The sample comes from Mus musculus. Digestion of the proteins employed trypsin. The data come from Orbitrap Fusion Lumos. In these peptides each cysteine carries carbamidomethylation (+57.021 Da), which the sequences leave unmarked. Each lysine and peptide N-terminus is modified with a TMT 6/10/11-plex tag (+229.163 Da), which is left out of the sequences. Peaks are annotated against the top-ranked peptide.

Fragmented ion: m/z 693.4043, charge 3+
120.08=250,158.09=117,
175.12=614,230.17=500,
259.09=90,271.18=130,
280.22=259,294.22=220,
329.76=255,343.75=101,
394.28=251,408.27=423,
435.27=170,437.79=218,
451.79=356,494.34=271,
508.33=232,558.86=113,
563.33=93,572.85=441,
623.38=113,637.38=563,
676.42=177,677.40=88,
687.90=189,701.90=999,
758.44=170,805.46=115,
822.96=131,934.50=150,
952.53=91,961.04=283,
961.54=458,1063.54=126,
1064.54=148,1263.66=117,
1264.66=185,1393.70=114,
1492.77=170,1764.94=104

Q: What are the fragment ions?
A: 120.08 = Imm-F, 158.09 = y1-17, 175.12 = y1, 230.17 = cleaved tag, 259.09 = int. EE, 271.18 = y2-17, 294.22 = b1^2+, 343.75 = b2^2+, 408.27 = b3^2+, 435.27 = y3, 451.79 = b4^2+, 508.33 = b5^2+, 563.33 = y4, 572.85 = b6^2+, 637.38 = b7^2+, 676.42 = y5, 701.90 = b8^2+, 758.44 = b9^2+, 805.46 = y6, 934.50 = y7, 1063.54 = y8, 1064.54 = y8 isotope, 1263.66 = y10

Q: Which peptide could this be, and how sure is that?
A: KVESLEEEIQFLR
Conf.: high, 99%

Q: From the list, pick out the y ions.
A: y1, y3, y4, y5, y6, y7, y8 and y10.

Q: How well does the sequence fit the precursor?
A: We calculate m/z 693.4014, so the error is +4.1 ppm.

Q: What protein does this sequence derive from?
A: Glial fibrillary acidic protein (Gfap, P03995), residues 186 to 198.

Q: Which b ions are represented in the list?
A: b1, b2, b3, b4, b5, b6, b7, b8 and b9.